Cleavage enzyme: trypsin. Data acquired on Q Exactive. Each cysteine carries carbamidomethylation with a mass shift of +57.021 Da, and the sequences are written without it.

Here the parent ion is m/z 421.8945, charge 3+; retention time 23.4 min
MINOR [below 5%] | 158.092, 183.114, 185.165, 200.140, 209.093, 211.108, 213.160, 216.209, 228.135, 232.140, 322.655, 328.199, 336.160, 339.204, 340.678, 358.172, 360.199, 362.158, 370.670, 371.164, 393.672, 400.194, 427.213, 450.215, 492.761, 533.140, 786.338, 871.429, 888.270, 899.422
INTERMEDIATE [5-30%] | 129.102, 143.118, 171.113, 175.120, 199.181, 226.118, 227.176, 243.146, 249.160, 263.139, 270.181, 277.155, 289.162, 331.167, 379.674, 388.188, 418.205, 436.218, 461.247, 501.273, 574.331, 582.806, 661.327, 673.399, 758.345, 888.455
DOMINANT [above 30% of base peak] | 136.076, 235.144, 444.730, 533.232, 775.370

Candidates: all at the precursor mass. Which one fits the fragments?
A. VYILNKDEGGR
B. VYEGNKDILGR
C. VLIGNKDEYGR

Option A.

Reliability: 99%
Fragment matches:
175.120  y1 +R
232.140  y2 +G
289.162  y3 +G
418.205  y4 +E
533.232  y5 +D
661.327  y6 +K
331.167  y6++
775.370  y7 +N
388.188  y7++
888.455  y8 +L
444.730  y8++
501.273  y9++ +I
582.806  y10++ +Y
263.139  b2 +VY
158.092  y1-NH3
400.194  y4-H2O
322.655  y6-NH3++
758.345  y7-NH3
379.674  y7-NH3++
871.429  y8-NH3
436.218  y8-NH3++
492.761  y9-NH3++
235.144  a2
199.181  int IL-CO
200.140  int LN-CO
227.176  int IL
228.135  int LN
243.146  int NK
249.160  int YI-CO
277.155  int YI
358.172  int NKD
136.076  Y immonium